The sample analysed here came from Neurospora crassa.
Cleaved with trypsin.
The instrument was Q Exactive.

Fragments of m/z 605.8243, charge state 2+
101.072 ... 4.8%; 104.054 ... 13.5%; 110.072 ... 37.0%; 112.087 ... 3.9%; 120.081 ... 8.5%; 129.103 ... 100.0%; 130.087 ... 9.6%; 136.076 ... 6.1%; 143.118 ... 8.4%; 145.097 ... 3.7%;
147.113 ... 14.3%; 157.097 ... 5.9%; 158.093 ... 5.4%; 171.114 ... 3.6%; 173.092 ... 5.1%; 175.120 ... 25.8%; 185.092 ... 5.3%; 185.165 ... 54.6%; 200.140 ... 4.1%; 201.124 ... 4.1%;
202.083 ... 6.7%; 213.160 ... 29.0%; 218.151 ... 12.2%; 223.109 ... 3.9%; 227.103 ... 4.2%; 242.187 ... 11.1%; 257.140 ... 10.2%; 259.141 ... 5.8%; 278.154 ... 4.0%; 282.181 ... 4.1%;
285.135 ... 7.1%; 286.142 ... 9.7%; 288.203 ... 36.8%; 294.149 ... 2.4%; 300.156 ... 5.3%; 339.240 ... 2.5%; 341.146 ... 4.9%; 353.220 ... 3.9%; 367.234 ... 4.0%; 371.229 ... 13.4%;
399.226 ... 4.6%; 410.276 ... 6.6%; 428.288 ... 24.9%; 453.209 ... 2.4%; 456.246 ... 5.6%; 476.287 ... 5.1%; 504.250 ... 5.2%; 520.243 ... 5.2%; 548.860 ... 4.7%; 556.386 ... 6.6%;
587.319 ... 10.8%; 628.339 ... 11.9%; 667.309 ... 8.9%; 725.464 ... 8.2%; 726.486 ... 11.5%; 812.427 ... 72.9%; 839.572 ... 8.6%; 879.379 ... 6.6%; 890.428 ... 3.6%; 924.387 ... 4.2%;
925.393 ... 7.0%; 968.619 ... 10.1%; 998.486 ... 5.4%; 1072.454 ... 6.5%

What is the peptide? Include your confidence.
1. IVADPSPQDIR (near certain)

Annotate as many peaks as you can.
101.072 immonium Q; 112.087 immonium R-NH3; 158.093 y1-NH3; 175.120 y1; 185.165 a2; 213.160 b2; 286.142 int(VAD); 288.203 y2; 341.146 int(PQD); 371.229 a4; 399.226 b4; 628.339 y5; 812.427 y7; 998.486 y9

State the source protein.
Exoribonuclease phosphorolytic domain-containing protein (NCU03268, Q7SEG0), residues 158 to 168.

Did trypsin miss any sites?
The peptide contains none.

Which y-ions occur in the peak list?
y1, y2, y5, y7 and y9.